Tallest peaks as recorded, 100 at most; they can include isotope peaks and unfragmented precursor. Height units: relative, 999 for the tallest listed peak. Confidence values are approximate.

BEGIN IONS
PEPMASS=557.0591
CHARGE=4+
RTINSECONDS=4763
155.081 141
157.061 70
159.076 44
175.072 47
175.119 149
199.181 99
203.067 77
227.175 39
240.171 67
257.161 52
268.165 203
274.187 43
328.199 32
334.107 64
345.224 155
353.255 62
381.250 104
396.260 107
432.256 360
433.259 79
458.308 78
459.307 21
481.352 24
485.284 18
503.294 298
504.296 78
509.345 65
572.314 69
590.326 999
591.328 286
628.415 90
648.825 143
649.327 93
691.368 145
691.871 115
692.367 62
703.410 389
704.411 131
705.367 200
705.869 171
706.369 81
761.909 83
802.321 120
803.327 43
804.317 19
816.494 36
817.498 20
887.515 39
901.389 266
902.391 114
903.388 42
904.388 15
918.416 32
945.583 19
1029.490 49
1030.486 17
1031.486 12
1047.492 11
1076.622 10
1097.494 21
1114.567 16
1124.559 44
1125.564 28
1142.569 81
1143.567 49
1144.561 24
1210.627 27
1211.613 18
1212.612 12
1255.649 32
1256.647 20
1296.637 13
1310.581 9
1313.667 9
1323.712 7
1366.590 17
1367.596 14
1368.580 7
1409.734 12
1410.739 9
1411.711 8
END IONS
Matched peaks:
175.119  y1 +R
274.187  y2 +V
345.224  y3 +A
432.256  y4 +S
503.294  y5 +A
590.326  y6 +S
703.410  y7 +I
816.494  y8 +I
203.067  b2 +SD
334.107  b3 +M
802.321  b7
901.389  b8 +V
1029.490  b9 +K
1142.569  b10 +I
1296.637  b12 +PG
648.825  b12^2
1409.734  b13 +I
705.367  b13^2
761.909  b14^2 +I
257.161  y2-17
328.199  y3-17
485.284  y5-18
572.314  y6-18
1124.559  b10-18
175.072  a2
155.081  int. PG
159.076  int. SA
199.181  int. II-28
227.175  int. II
268.165  int. IPG
381.250  int. IPGI
396.260  int. KIPG
433.259  y4 isotope
504.296  y5 isotope
591.328  y6 isotope
649.327  b12^2 isotope
704.411  y7 isotope
705.869  b13^2 isotope
706.369  b13^2 2nd isotope
803.327  b7 isotope
817.498  y8 isotope
902.391  b8 isotope
903.388  b8 2nd isotope
904.388  b8 3rd isotope
1030.486  b9 isotope
1031.486  b9 2nd isotope
1125.564  b10-18 isotope
1143.567  b10 isotope
1144.561  b10 2nd isotope
1410.739  b13 isotope
Ranking:
1) SDMMSHLVKIPGIIISASAVR | 99%
PTMs: none
Elemental formula: C97H169N27O28S2
Monoisotopic mass: 2224.2072 Da
Mass error: +0.1 ppm
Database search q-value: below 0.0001
Order not shown by the fragments: S1-D2, M4-L7, P11-G12

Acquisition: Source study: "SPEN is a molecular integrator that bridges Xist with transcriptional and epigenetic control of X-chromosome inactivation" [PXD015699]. The sample under study is from Mus musculus. The sample: material: nuclear extract; extract: GFP-trap immunoprecipitate. Protease for the digest: trypsin. MS instrument: Q Exactive HF-X | fragmentation: HCD.